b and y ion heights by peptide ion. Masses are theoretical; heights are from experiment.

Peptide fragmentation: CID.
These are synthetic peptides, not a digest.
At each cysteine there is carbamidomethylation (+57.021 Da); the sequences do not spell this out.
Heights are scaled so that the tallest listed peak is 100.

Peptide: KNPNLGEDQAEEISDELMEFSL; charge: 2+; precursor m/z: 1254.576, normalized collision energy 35
454.241	3% <b4>
495.245	8% <y4>
567.325	12% <b5>
624.346	4% <b6>
626.285	15% <y5>
663.302	1% <b12^2>
719.844	2% <b13^2>
739.370	7% <y6>
753.389	14% <b7>
763.360	2% <b14^2>
820.874	2% <b15^2>
868.416	40% <b8>
885.395	6% <b16^2>
941.937	6% <b17^2>
983.439	4% <y8>
996.474	19% <b9>
1007.457	20% <b18^2>
1067.512	33% <b10>
1070.471	26% <y9>
1071.978	40% <b19^2>
1145.513	82% <b20^2>
1183.555	15% <y10>
1189.029	71% <b21^2>
1196.554	50% <b11>
1312.598	7% <y11>
1325.597	35% <b12>
1438.681	100% <b13>
1441.640	11% <y12>
1512.677	6% <y13>
1525.713	18% <b14>
1640.740	31% <y14>
1755.763	4% <y15>
1769.782	19% <b16>
1882.866	31% <b17>
1884.806	9% <y16>
1941.827	10% <y17>

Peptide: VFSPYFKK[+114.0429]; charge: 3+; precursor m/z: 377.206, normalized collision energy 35
247.144	27% <b2>
261.156	1% <y1>
334.176	2% <b3>
350.195	5% <y4^2>
389.251	2% <y2>
398.721	21% <y5^2>
442.237	100% <y6^2>
515.771	21% <y7^2>
536.319	5% <y3>
699.382	3% <y4>
796.435	2% <y5>

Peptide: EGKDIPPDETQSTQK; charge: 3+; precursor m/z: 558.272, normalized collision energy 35
275.171	6% <y2>
296.158	3% <y5^2>
320.669	3% <b6^2>
346.682	12% <y6^2>
376.219	12% <y3>
411.204	9% <y7^2>
426.709	6% <b8^2>
430.193	3% <b4>
463.251	36% <y4>
468.717	6% <y8^2>
491.230	18% <b9^2>
517.243	24% <y9^2>
541.754	18% <b10^2>
543.277	42% <b5>
565.770	100% <y10^2>
591.310	33% <y5>
605.783	12% <b11^2>
622.312	18% <y11^2>
640.330	15% <b6>
649.299	6% <b12^2>
692.357	27% <y6>
699.823	3% <b13^2>
763.852	24% <b14^2>
821.400	12% <y7>
852.410	3% <b8>
936.427	9% <y8>
981.452	3% <b9>
1033.480	9% <y9>

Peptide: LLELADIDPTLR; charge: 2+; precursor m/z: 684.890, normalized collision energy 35
227.175	13% <b2>
288.203	2% <y2>
356.218	24% <b3>
389.251	2% <y3>
450.743	1% <y8^2>
469.302	17% <b4>
486.303	68% <y4>
507.285	2% <y9^2>
540.339	28% <b5>
571.806	19% <y10^2>
601.330	88% <y5>
628.348	6% <y11^2>
655.366	31% <b6>
714.414	38% <y6>
768.450	46% <b7>
829.441	100% <y7>
883.477	31% <b8>
900.479	82% <y8>
1013.563	34% <y9>
1081.578	2% <b10>
1142.605	25% <y10>
1194.662	4% <b11>

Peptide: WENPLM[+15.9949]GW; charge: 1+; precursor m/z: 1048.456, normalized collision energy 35
409.154	10% <y3>
522.238	4% <y4>
619.291	100% <y5>
640.309	15% <b5>
733.334	63% <y6>
787.344	64% <b6>
844.366	44% <b7>
862.376	5% <y7>

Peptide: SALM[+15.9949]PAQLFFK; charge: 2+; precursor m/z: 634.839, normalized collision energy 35
272.160	10% <b3>
294.181	4% <y2>
419.196	34% <b4>
441.250	5% <y3>
499.262	23% <y8^2>
554.334	5% <y4>
555.804	47% <y9^2>
587.286	2% <b6>
682.392	3% <y5>
715.344	3% <b7>
753.429	2% <y6>
828.428	3% <b8>
850.482	100% <y7>
975.497	5% <b9>
997.518	15% <y8>
1110.602	1% <y9>
1122.565	3% <b10>

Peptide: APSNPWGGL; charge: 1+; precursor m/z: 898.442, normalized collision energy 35
256.129	2% <b3>
370.172	8% <b4>
432.224	7% <y4>
467.225	4% <b5>
529.277	100% <y5>
643.320	13% <y6>
653.304	20% <b6>
710.326	23% <b7>
730.352	4% <y7>
767.347	20% <b8>
827.405	11% <y8>

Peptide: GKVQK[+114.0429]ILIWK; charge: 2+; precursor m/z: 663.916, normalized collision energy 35
285.192	9% <b3>
333.192	65% <y2>
413.251	5% <b4>
441.282	2% <b7^2>
446.276	33% <y3>
497.824	3% <b8^2>
521.824	2% <y7^2>
559.360	31% <y4>
571.358	23% <y8^2>
590.864	11% <b9^2>
635.406	23% <y9^2>
655.389	45% <b5>
672.444	16% <y5>
768.473	31% <b6>
881.557	44% <b7>
914.582	26% <y6>
994.641	100% <b8>
1042.641	26% <y7>
1141.709	30% <y8>
1180.720	31% <b9>

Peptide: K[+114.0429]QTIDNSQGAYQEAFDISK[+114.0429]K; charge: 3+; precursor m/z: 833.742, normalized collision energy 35
293.171	2% <b4^2>
295.187	5% <y4^2>
352.701	7% <y5^2>
371.204	23% <b2>
389.251	16% <y2>
426.235	4% <y6^2>
451.222	3% <b7^2>
461.753	3% <y7^2>
472.251	12% <b3>
476.283	57% <y3>
515.252	4% <b8^2>
526.275	5% <y8^2>
543.762	7% <b9^2>
579.281	9% <b10^2>
585.336	23% <b4>
589.367	56% <y4>
590.304	18% <y9^2>
660.813	7% <b11^2>
671.836	40% <y10^2>
700.362	21% <b5>
704.394	84% <y5>
707.354	15% <y11^2>
724.842	20% <b12^2>
735.865	30% <y12^2>
789.363	50% <b13^2>
799.894	9% <y13^2>
814.405	18% <b6>
824.882	26% <b14^2>
843.410	7% <y14^2>
851.462	100% <y6>
898.416	19% <b15^2>
900.432	24% <y15^2>
901.437	12% <b7>
922.499	96% <y7>
955.929	31% <b16^2>
957.945	49% <y16^2>
1012.471	22% <b17^2>
1014.487	30% <y17^2>
1029.496	28% <b8>
1051.542	80% <y8>
1055.987	19% <b18^2>
1065.011	54% <y18^2>
1086.517	12% <b9>
1129.040	3% <y19^2>
1157.555	42% <b10>
1177.056	24% <b19^2>
1179.600	41% <y9>
1320.618	21% <b11>
1342.664	27% <y10>
1413.701	4% <y11>
1448.676	7% <b12>
1470.722	9% <y12>
1648.756	2% <b14>

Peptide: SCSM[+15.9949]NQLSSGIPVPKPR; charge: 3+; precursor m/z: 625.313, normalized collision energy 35
248.070	6% <b2>
249.163	3% <y4^2>
272.172	1% <y2>
335.102	1% <b3>
347.224	19% <y6^2>
432.277	2% <y8^2>
475.793	3% <y9^2>
482.137	2% <b4>
497.319	15% <y4>
519.309	11% <y10^2>
575.851	14% <y11^2>
596.180	10% <b5>
693.441	46% <y6>
696.902	15% <y13^2>
724.239	3% <b6>
770.419	11% <y14^2>
806.525	2% <y7>
813.935	100% <y15^2>
837.323	3% <b7>
924.355	1% <b8>
1037.610	1% <y10>
1068.408	8% <b10>
1181.493	4% <b11>

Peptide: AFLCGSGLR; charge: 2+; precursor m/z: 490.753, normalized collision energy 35
175.119	5% <y1>
219.113	43% <b2>
288.203	4% <y2>
325.158	2% <y6^2>
332.197	23% <b3>
345.224	11% <y3>
381.700	100% <y7^2>
432.257	8% <y4>
455.234	10% <y8^2>
549.249	3% <b5>
636.281	5% <b6>
649.309	91% <y6>
762.393	70% <y7>
806.387	4% <b8>